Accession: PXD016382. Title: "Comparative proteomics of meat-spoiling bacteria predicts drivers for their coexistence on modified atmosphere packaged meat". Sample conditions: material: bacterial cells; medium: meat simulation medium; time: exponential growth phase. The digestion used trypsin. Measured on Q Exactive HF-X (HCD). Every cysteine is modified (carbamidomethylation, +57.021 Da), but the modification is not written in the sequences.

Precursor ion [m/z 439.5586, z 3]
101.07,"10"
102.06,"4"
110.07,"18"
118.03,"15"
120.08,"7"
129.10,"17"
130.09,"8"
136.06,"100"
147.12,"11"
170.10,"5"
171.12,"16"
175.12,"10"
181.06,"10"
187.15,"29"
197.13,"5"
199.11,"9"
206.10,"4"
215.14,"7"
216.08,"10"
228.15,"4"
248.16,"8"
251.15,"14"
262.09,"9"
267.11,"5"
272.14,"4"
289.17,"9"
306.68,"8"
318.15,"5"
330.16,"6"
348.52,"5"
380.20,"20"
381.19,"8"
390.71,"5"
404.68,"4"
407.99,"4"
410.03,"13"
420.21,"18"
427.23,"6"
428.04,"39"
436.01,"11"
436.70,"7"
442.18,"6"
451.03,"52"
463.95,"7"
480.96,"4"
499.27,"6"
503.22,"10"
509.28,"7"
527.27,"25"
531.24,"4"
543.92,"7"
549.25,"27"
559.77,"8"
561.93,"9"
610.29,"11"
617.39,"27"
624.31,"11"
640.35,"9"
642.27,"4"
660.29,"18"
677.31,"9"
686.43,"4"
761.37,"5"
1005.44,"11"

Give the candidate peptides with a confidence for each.
LHEFIQEMNR [99%]

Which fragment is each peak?
175.12 is y1; 289.17 is y2; 420.21 is y3; 549.25 is y4; 677.31 is y5; 251.15 is b2; 380.20 is b3; 527.27 is b4; 640.35 is b5; 272.14 is y2-NH3; 531.24 is y4-H2O; 660.29 is y5-NH3; 330.16 is y5-H2O 2+; 499.27 is a4; 101.07 is imm Q; 102.06 is imm E; 110.07 is imm H; 120.08 is imm F

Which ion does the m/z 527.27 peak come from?
m/z 527.27 is assigned as b4, that is, the first 4 residues (LHEF), charge 1+.

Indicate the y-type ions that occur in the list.
y1, y2, y3, y4 and y5.

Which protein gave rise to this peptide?
oligo-1,6-glucosidase (CNY62_01070, A0A1D2LUD0, Brochothrix thermosphacta), residues 230 to 239; number of other genes with the same peptide: 1.